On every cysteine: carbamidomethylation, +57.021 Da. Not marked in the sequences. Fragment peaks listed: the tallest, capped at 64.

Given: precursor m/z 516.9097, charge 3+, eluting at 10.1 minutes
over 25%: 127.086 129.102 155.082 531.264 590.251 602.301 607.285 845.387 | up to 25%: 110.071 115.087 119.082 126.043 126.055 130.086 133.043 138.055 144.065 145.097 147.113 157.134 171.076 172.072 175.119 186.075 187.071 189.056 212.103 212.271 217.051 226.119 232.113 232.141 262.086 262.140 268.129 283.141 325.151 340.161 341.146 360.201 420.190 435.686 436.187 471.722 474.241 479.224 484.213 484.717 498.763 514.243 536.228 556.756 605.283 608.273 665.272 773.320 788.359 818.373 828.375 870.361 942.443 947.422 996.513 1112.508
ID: GPQGPP(ox)GPGGEAGNQGR
Probability correct: 0.75
Precursor neutral mass: 1547.707 Da
Labelled peaks: 175.119: y1; 232.141: y2; 360.201: y3; 474.241: y4; 531.264: y5; 602.301: y6; 788.359: y8; 845.387: y9; 942.443: y10; 471.722: y10++; 1112.508: y12; 556.756: y12++; 605.283: y13++; 155.082: b2; 283.141: b3; 340.161: b4; 607.285: b7; 818.373: b10; 947.422: b11; 420.190: b5-NH3; 590.251: b7-NH3; 127.086: a2; 171.076: int. P(ox)G; 172.072: int. GN; 187.071: int. GE; 212.103: int. GPG; 226.119: int. PQ; 268.129: int. GPP(ox); 325.151: int. GPP(ox)G; 341.146: int. PGGE; 479.224: int. PP(ox)GPGG

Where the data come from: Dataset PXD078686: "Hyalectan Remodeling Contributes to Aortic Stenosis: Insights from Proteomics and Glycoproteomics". The sample was taken from Homo sapiens. The sample: material: aortic valve leaflet; extract: 4 M guanidine hydrochloride extract (core matrisome), deglycosylated. Digest: trypsin. Data were collected with HCD fragmentation on Q Exactive HF.